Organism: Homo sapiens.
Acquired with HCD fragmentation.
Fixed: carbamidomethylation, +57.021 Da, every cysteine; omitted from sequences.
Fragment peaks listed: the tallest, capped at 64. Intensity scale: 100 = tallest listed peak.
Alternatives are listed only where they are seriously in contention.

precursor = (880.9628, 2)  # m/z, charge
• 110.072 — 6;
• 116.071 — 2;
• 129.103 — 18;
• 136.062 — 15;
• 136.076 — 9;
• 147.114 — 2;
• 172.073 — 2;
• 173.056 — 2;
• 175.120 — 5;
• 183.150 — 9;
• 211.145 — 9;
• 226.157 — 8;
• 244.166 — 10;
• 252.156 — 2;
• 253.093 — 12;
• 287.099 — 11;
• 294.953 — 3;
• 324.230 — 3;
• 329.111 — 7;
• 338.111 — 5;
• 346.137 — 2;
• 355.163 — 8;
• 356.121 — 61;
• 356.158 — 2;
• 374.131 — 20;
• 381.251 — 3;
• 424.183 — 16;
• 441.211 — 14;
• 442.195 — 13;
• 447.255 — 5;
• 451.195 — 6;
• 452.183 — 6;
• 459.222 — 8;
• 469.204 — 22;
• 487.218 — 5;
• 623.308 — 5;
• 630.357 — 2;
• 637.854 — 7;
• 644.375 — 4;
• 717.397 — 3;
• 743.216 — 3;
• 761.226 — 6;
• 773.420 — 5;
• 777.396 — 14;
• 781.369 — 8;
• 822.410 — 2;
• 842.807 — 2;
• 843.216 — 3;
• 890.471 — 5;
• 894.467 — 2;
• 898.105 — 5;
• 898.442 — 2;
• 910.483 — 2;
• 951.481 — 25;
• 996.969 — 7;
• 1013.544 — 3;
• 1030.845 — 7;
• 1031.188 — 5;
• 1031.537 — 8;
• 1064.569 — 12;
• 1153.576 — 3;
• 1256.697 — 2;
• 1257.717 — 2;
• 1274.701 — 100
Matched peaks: 147.114: y1 +K | 244.166: y2 +P | 623.308: y5 +YSE | 781.369: y7 +GT | 894.467: y8 +L | 951.481: y9 +G | 1064.569: y10 +I | 1274.701: y12 +PI | 637.854: y12^2+ | 173.056: b2 +DG | 287.099: b3 +N | 374.131: b4 +S | 487.218: b5 +I | 129.103: y1-H2O | 226.157: y2-H2O | 1256.697: y12-H2O | 356.121: b4-H2O | 469.204: b5-H2O | 346.137: a4 | 459.222: a5 | 172.073: int GN | 183.150: int IP-CO | 211.145: int IP | 324.230: int IPI | 381.251: int PIIG | 136.076: Y immonium
Leading candidate: DGNSIPIIGLGTYSEPK
Probability: 0.99
Chemical formula: C78H125N19O27; Mass error: +6.7 ppm; Bonds covered: 11 of 16; Protein's organism: Homo sapiens; Order not shown by the fragments: D1-G2, P6-I7, G11-T12, Y13-E15